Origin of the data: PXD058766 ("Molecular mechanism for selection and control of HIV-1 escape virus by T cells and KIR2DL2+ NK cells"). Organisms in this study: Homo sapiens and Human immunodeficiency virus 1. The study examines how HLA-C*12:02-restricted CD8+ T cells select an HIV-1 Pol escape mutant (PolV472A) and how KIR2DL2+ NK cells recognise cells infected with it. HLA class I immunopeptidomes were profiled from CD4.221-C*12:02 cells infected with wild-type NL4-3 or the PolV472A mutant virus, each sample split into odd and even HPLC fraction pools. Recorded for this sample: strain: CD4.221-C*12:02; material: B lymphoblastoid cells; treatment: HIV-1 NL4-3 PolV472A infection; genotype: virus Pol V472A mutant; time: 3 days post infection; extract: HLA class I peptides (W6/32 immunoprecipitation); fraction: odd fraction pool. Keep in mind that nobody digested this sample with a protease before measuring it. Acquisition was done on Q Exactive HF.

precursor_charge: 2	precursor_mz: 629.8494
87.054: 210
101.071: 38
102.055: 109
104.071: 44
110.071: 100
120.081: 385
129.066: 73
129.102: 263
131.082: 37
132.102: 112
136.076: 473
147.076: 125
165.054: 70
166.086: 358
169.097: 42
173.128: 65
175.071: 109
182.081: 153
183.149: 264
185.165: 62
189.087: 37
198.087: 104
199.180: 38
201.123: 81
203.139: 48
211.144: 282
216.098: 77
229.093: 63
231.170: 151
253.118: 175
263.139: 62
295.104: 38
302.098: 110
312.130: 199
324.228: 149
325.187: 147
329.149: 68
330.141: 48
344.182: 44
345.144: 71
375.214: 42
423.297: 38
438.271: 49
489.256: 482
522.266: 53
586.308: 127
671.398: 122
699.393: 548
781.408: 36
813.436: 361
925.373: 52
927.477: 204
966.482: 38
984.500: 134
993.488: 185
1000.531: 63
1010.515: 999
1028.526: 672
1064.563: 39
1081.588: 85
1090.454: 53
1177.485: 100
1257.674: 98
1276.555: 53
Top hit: RAFNPLNNTVL
Assignment confidence: 99%
Mods: none
Monoisotopic mass: 1257.6830 Da
Cleavages seen: 8 of 10
Source protein: Nuclear receptor ROR-beta (RORB, Q92753)
Species: Homo sapiens
Neutral mass: 1257.684 Da
Fragment assignments: b9-H2O (1010.515) | b9 (1028.526) | b6 (699.393) | b4 (489.256) | imm. F (120.081) | b7 (813.436) | internal PL (211.144) | internal PL-CO (183.149) | imm. N (87.054) | b8 (927.477) | internal NNT-H2O (312.130) | y2 (231.170) | internal NPL (325.187) | b5 (586.308) | a6 (671.398) | y1 (132.102) | internal NT-H2O (198.087) | internal TV (201.123) | internal NT (216.098) | internal TV-CO (173.128) | a9 (1000.531) | internal NN (229.093) | internal NNT (330.141) | b3 (375.214)